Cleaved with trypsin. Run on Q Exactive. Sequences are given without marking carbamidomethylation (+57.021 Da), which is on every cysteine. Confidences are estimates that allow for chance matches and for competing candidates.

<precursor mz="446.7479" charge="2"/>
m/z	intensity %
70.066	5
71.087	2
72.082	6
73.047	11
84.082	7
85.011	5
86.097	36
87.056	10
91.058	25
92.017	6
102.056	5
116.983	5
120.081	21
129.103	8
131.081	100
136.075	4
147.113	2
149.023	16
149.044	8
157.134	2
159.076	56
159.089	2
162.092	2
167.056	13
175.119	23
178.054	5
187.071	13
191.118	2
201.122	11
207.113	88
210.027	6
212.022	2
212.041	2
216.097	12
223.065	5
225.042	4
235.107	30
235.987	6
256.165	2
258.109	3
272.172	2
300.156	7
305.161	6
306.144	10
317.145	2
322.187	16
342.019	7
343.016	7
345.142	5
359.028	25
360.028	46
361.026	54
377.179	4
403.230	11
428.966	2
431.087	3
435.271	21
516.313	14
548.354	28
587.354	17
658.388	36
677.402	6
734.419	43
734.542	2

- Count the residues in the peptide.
  Residues: 8.

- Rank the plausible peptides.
    SAGELIFR: almost certain, 99%

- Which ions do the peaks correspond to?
  86.097: imm(L/I) | 102.056: imm(E) | 120.081: imm(F) | 131.081: a2 | 159.076: b2 | 175.119: y1 | 187.071: int GE | 216.097: b3 | 258.109: int AGE | 300.156: int GEL | 305.161: y2-NH3 | 317.145: a4 | 322.187: y2 | 345.142: b4 | 403.230: y7++ | 435.271: y3 | 548.354: y4 | 677.402: y5 | 734.419: y6

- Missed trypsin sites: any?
  No.

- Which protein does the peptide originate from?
  Nus factor SuhB (suhB, Q9HXI4), residues 14 to 21.

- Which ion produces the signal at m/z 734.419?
  That peak, m/z 734.419, is y6: the last 6 residues (GELIFR), charge 1+.